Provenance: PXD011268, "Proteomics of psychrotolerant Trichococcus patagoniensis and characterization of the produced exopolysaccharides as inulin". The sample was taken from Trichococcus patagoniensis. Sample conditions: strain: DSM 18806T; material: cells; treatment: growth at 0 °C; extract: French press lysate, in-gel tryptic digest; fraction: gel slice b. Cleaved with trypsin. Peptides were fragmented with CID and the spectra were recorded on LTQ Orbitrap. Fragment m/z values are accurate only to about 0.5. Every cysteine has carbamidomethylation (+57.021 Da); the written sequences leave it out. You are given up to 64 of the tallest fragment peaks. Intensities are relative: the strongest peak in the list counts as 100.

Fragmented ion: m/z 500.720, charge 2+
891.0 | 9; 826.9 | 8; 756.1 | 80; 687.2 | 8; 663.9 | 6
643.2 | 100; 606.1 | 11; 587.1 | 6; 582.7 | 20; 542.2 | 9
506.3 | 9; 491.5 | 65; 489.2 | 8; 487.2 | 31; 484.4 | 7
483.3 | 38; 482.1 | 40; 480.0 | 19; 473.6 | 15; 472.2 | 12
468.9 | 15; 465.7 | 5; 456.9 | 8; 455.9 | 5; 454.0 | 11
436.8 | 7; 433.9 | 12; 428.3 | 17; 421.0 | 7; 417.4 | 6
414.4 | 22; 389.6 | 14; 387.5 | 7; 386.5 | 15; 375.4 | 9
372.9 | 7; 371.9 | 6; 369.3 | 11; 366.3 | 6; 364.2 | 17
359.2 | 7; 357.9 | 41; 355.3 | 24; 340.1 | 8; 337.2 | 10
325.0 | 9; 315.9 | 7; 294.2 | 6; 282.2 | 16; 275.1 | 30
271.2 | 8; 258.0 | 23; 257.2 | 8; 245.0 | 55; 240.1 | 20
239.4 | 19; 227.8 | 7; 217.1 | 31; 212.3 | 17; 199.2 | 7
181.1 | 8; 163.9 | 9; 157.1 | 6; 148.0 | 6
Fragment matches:
294.2 → y2 +M[+15.9949]K
480.0 → y4 +DA
643.2 → y5 +Y
756.1 → y6 +L
245.0 → b2 +DE
357.9 → b3 +L
340.1 → b3-H2O
217.1 → a2
491.5 → precursor-H2O(2+)
Best match: DELYDAM[+15.9949]K
How sure: 95%
Alternatives: none in contention
Elemental formula: C42H65N9O17S | Theoretical neutral mass: 999.4219 Da | Intensity explained: 37% | Cleavages seen: 4 of 7 | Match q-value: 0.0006 | From protein: Foldase protein PrsA (prsA, A0A2T5IQV6) | Position in protein: 38-45 | Protein's organism: Trichococcus patagoniensis | Observed mass: 999.425 Da | Order not shown by the fragments: D1-E2, D5-A6, M7-K8